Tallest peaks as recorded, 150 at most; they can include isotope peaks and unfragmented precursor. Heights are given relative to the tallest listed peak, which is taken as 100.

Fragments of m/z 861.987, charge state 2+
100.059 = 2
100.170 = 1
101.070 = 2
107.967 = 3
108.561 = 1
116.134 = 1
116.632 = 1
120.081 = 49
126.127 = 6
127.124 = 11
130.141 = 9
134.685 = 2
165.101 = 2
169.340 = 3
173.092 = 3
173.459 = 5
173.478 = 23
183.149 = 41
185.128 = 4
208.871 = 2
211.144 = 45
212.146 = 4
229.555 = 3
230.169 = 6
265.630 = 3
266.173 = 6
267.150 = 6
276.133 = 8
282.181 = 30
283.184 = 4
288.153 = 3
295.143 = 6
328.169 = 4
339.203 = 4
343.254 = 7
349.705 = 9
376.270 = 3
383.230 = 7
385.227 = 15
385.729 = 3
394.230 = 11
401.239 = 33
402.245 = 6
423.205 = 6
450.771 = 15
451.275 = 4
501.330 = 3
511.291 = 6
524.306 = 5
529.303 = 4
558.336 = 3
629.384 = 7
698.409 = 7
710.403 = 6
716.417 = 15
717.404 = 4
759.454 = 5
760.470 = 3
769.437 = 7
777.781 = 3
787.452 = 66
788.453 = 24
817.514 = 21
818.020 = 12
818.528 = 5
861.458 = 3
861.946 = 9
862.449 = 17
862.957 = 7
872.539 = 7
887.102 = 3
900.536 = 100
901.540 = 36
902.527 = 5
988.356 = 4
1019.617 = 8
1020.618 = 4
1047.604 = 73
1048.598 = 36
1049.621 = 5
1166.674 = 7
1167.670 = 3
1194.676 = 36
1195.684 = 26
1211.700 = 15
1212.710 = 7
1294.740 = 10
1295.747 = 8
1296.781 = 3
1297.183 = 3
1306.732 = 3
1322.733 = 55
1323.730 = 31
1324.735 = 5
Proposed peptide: (+229.16)-LGTGASALFFQPLAT
Assignment confidence: almost certain
Alternatives: nothing close
Elemental formula: C78[13C]4H128N17[15N]O22
Explained intensity: 75%
Bond coverage: 9 of 14
Peptide ends: one end was not made by the enzyme
Residues whose order the peaks leave open: G2-T3, G4-A5, P12-T15
What each peak is: Q immonium = 101.070; F immonium = 120.081; reporter = 126.127; reporter = 127.124; reporter = 130.141; y2-H2O = 173.092; PL-CO internal = 183.149; AL internal = 185.128; PL internal = 211.144; PL internal isotope = 212.146; tag ion = 230.169; FF-CO internal = 267.150; FQ internal = 276.133; PLA internal = 282.181; PLA internal isotope = 283.184; FF internal = 295.143; QPL internal = 339.203; b1 = 343.254; y4-H2O = 383.230; y4 = 401.239; y4 isotope = 402.245; FFQ internal = 423.205; b3 = 501.330; y5-H2O = 511.291; y5 = 529.303; b5 = 629.384; b6-H2O = 698.409; b6 = 716.417; a7 = 759.454; b7-H2O = 769.437; b7 = 787.452; b7 isotope = 788.453; a8 = 872.539; b8 = 900.536; b8 isotope = 901.540; b9 = 1047.604; b9 isotope = 1048.598; a10 = 1166.674; a10 isotope = 1167.670; b10 = 1194.676; b10 isotope = 1195.684; a11 = 1294.740; a11 isotope = 1295.747; b11 = 1322.733; b11 isotope = 1323.730; b11 2nd isotope = 1324.735

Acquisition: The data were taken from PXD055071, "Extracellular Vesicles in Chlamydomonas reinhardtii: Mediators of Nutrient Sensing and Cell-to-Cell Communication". The sample was prepared from Chlamydomonas reinhardtii. Experimental condition: material: extracellular vesicles from culture medium. Enzyme used for proteolysis: trypsin. Instrument: Orbitrap Fusion, HCD.